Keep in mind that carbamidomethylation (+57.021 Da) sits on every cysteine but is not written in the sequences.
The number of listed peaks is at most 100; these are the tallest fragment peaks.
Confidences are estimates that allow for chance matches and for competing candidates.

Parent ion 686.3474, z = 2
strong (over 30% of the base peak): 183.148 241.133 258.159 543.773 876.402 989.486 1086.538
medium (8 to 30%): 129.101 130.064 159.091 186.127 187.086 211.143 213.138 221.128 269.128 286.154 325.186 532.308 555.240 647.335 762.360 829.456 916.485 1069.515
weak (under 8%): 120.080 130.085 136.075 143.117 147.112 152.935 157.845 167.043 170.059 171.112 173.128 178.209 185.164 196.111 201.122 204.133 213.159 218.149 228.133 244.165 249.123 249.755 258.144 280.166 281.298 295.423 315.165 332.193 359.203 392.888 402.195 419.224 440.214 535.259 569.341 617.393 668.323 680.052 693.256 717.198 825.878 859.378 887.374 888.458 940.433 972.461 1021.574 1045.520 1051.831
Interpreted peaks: y1-H2O = 129.10 | y1-NH3 = 130.09 | y1 = 147.11 | Imm-W = 159.09 | internal PL-CO = 183.15 | y2-NH3 = 201.12 | internal PL = 211.14 | y2 = 218.15 | internal LN = 228.13 | a2 = 258.16 | b2 = 286.15 | y3-NH3 = 315.17 | internal PLN = 325.19 | y3 = 332.19 | y4-NH3 = 402.20 | y4 = 419.22 | internal PLND = 440.21 | y5 = 532.31 | y10-NH3++ = 535.26 | y10++ = 543.77 | internal PLNDD = 555.24 | y6 = 647.34 | internal PLNDDL = 668.32 | y7 = 762.36 | y8-NH3 = 859.38 | y8 = 876.40 | y9-NH3 = 972.46 | y9 = 989.49 | y10-NH3 = 1069.52 | y10 = 1086.54
Ranking: {"WVPLNDDLSNAK": 0.99}
Mods: none; Molecular formula: C61H94N16O20; Share of listed intensity explained: 70%; Source protein: 6-phosphogluconolactonase (pgl, A5FAH5); Position in protein: 73-84; Organism: Flavobacterium johnsoniae; Observed mass: 1370.680 Da; Order not shown by the fragments: W1-V2

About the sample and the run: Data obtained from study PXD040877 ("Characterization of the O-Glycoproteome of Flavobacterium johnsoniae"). Organism: Flavobacterium johnsoniae UW101. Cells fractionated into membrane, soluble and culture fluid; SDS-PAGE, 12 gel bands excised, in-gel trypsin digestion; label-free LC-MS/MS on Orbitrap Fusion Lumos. Recorded for this sample: strain: UW101; extract: SDS-PAGE gel bands, trypsin digest. Digested with trypsin. The mass spectrometer used for acquisition was Orbitrap Fusion Lumos.